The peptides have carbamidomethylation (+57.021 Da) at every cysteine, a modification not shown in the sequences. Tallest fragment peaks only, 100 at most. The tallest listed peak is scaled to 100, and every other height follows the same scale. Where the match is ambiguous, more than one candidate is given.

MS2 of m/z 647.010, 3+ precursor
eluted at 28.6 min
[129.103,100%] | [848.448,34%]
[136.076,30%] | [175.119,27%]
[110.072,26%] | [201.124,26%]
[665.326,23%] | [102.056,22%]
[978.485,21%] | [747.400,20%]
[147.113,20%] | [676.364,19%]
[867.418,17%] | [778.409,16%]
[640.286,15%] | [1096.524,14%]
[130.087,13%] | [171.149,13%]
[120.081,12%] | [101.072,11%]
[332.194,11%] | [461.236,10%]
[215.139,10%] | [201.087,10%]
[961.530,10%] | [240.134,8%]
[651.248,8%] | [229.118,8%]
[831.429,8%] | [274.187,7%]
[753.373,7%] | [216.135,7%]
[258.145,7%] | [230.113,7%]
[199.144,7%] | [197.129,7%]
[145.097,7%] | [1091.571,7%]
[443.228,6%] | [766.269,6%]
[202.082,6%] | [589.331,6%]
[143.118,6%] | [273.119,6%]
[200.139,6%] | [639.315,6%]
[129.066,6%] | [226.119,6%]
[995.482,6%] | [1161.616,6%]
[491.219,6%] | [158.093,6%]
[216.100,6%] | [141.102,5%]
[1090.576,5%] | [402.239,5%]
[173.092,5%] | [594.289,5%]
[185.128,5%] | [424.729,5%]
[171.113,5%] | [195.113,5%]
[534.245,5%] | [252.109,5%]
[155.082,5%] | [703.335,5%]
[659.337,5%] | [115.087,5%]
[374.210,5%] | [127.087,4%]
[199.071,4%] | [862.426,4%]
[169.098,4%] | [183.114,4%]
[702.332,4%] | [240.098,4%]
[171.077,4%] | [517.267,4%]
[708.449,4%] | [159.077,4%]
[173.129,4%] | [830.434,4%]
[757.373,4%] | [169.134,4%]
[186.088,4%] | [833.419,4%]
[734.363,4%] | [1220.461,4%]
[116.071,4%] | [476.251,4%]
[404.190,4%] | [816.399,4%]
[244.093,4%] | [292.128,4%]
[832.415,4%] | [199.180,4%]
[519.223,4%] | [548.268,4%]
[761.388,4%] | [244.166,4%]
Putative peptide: KTGSYGALAEITASKEGQK
Assignment confidence: 99%
Explained intensity: 47%
From protein: Protein phosphatase 1 regulatory subunit 12A (PPP1R12A, O14974)
Protein's organism: Homo sapiens
Observed mass: 1938.008 Da
Order not fixed by the main ion series: K1-G6, G17-Q18
Marked peaks:
immonium Q 101.072
immonium E 102.056
y1-H2O 129.103
y1-NH3 130.087
immonium Y 136.076
y1 147.113
y2-NH3 258.145
int. YGA 292.128
y3 332.194
y8^2 424.729
y4-H2O 443.228
y4 461.236
y5 589.331
b6 594.289
y6-NH3 659.337
b7 665.326
y6 676.364
y7 747.400
b8-NH3 761.388
b8 778.409
y8-H2O 830.434
b9-H2O 831.429
b9-NH3 832.415
y8 848.448
y9 961.530
b10 978.485
y10 1090.576
b11 1091.571
y11 1161.616

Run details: The origin of the sample is Homo sapiens. Sample conditions: material: peripheral blood mononuclear cells; treatment: inflammatory stimulation plus dexamethasone; extract: nuclear proteins; method: Q Exactive LC-MS/MS. Enzyme: trypsin. Dissociation method: HCD.